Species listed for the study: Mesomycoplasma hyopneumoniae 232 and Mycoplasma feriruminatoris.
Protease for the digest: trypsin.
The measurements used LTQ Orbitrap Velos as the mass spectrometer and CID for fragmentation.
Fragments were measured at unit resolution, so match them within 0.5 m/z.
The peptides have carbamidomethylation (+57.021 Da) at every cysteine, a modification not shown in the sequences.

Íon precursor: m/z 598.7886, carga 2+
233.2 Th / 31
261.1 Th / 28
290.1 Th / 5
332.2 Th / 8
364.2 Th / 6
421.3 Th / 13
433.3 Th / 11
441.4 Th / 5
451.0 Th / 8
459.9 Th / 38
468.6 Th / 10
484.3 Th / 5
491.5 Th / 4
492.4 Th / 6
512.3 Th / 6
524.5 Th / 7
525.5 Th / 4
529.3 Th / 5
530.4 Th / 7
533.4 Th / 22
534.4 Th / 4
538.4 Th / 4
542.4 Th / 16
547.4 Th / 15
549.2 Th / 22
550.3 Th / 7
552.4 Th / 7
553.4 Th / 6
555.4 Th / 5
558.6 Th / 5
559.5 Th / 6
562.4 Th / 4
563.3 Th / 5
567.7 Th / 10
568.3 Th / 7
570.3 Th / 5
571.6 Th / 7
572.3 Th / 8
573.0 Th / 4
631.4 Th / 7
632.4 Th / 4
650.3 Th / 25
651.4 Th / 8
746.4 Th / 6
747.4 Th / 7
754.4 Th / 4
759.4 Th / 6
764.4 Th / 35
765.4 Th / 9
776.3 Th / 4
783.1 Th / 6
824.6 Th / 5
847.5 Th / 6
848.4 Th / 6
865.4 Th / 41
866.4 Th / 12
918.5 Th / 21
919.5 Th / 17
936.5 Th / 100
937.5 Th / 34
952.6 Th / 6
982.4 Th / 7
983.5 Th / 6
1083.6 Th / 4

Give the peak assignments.
290.1 y2 +DR | 421.3 y3 +M | 549.2 y4 +Q | 650.3 y5 +T | 764.4 y6 +N | 865.4 y7 +T | 936.5 y8 +A | 468.6 y8^2 | 1083.6 y9 +F | 542.4 y9^2 | 261.1 b2 +LF | 332.2 b3 +A | 433.3 b4 +T | 547.4 b5 +N | 746.4 y6-H2O | 747.4 y6-NH3 | 847.5 y7-H2O | 918.5 y8-H2O | 459.9 y8-H2O^2 | 533.4 y9-H2O^2 | 529.3 b5-H2O | 631.4 b6-NH3 | 759.4 b7-NH3 | 233.2 a2 | 550.3 y4 M+1 | 651.4 y5 M+1 | 765.4 y6 M+1 | 866.4 y7 M+1 | 937.5 y8 M+1

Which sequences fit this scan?
LFATNTQMDR
Estimated confidence: 99%
Other candidates: none

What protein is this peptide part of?
Uncharacterized protein (mhp279, Q601C3, Mesomycoplasma hyopneumoniae), residues 369 to 378.